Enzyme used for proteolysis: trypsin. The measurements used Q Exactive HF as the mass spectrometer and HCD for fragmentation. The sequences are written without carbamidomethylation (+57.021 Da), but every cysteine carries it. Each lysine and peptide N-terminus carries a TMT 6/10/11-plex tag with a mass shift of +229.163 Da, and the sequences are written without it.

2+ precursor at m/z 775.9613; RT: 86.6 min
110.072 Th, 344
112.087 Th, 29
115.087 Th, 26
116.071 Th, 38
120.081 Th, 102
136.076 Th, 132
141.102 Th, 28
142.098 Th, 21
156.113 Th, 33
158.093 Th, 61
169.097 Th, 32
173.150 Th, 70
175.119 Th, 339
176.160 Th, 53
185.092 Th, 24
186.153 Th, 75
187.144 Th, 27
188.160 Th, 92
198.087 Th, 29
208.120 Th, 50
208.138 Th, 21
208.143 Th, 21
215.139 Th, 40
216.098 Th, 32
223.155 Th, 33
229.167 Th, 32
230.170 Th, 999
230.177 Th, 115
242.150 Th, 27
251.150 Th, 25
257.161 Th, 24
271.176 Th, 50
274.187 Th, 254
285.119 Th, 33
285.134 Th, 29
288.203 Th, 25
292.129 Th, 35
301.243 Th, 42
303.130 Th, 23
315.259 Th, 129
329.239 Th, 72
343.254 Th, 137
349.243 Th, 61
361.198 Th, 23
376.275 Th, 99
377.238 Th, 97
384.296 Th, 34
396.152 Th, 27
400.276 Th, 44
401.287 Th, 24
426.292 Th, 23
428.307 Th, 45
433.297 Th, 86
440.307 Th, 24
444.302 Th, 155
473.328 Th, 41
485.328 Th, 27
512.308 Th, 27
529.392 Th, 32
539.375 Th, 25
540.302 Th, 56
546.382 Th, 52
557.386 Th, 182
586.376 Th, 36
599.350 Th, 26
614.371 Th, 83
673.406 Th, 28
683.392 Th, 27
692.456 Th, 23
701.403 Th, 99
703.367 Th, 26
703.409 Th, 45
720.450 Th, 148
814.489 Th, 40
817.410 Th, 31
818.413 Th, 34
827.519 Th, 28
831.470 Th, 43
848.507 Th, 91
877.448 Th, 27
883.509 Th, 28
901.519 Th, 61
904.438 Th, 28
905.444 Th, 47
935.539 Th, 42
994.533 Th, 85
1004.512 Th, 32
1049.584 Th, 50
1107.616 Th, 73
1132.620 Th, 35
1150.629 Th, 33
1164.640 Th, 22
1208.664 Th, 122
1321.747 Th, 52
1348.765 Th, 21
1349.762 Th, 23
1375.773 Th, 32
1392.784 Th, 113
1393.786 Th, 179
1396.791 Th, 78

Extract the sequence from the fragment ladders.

The precursor sits at m/z 775.9613 with charge 2+, so the neutral mass is 1549.908 Da.

Take water plus a proton (19.018) as the start and read the y series from the C-terminus:
y1 175.119: +156.101 = R
y2 288.203: +113.084 = L/I
y3 401.287: +113.084 = L/I
y 703.409: +302.122 = a gap that this step does not resolve
y 831.470: +128.061 = Q
y 994.533: +163.063 = Y
y 1107.616: +113.083 = L/I
y 1208.664: +101.048 = T
How far from the last y ion to MH+? 342.25 = L/I with the terminal +229.16

We read the b series from the N-terminus, starting from a proton (1.007):
b1 343.254: +342.247 = L/I with the terminal +229.16
b2 444.302: +101.048 = T
b3 557.386: +113.084 = L/I
b4 720.450: +163.064 = Y
b5 848.507: +128.057 = Q
b6 935.539: +87.032 = S
b7 1049.584: +114.045 = N
b8 1150.629: +101.045 = T
Last b ion to MH+ minus water: 382.28 = a gap that this step does not resolve

The matching sequence is LTLYQSNTILR, which has a calculated mass of 1549.903 Da. The ladders do not distinguish L from I.

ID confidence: 99%
Peak labels: 112.087: imm R-NH3 | 136.076: imm Y | 158.093: y1-NH3 | 175.119: y1 | 230.170: whole tag | 271.176: y2-NH3 | 285.119: internal SNT-H2O | 288.203: y2 | 303.130: internal SNT | 315.259: a1 | 343.254: b1 | 401.287: y3 | 426.292: b2-H2O | 444.302: b2 | 529.392: a3 | 539.375: b3-H2O | 557.386: b3 | 599.350: y5-NH3 | 692.456: a4 | 703.409: y6 | 720.450: b4 | 831.470: y7 | 848.507: b5 | 935.539: b6 | 994.533: y8 | 1049.584: b7 | 1107.616: y9 | 1132.620: b8-H2O | 1150.629: b8 | 1208.664: y10